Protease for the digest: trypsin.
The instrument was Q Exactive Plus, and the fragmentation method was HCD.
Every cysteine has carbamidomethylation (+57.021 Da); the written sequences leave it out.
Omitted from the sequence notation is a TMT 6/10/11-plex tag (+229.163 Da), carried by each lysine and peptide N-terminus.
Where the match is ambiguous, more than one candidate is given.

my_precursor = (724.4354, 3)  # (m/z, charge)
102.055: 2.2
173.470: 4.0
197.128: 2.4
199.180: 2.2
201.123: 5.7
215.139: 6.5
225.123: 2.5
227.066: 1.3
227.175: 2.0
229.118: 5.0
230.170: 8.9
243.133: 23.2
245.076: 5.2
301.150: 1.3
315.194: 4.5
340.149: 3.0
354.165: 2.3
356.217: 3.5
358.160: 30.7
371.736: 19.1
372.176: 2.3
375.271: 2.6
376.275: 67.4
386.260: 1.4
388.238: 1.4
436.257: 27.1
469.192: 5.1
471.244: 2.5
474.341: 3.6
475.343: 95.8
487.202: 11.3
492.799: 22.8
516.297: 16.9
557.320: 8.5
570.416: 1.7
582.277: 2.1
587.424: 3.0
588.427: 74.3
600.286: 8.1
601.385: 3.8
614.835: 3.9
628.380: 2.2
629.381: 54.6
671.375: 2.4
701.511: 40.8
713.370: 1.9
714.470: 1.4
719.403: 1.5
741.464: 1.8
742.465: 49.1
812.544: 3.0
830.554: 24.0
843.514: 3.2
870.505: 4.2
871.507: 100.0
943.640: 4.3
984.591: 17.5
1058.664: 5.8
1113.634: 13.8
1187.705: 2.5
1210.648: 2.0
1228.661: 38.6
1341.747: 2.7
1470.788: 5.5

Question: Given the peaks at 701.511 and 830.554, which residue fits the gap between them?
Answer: Taking the difference yields 129.043, in agreement with glutamate (E), residue mass 129.043.

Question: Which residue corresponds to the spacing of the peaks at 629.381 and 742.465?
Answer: The spacing comes out at 113.084. That corresponds to leucine or isoleucine (L/I), residue mass 113.084.

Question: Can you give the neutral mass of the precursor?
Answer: 2170.284 Da, obtained as 3 × (m/z − 1.00728).

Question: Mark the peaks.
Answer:
376.275,y1+
475.343,y2+
588.427,y3+
701.511,y4+
830.554,y5+
943.640,y6+
1058.664,y7+
1187.705,y8+
388.238,b2+
516.297,b3+
629.381,b4+
742.465,b5+
871.507,b6+
984.591,b7+
1113.634,b8+
1228.661,b9+
1341.747,b10+
1470.788,b11+
570.416,y3-H2O+
812.544,y5-H2O+
1210.648,b9-H2O+
601.385,a4+
714.470,a5+
843.514,a6+
199.180,internal IL-CO
201.123,internal DL-CO
215.139,internal LE-CO
225.123,internal LE-H2O
227.066,internal ED-H2O
227.175,internal IL
229.118,internal DL
243.133,internal LE
245.076,internal ED
340.149,internal LED-H2O
354.165,internal ELE-H2O
356.217,internal ILE
358.160,internal LED
372.176,internal ELE
471.244,internal LEDL
487.202,internal ELED
102.055,immonium E
230.170,whole tag

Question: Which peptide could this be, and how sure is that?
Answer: ASQILELEDLEILVK
Posterior probability: 99%

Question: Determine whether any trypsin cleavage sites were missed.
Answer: Missed sites: 0.

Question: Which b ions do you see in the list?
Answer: b2, b3, b4, b5, b6, b7, b8, b9, b10 and b11.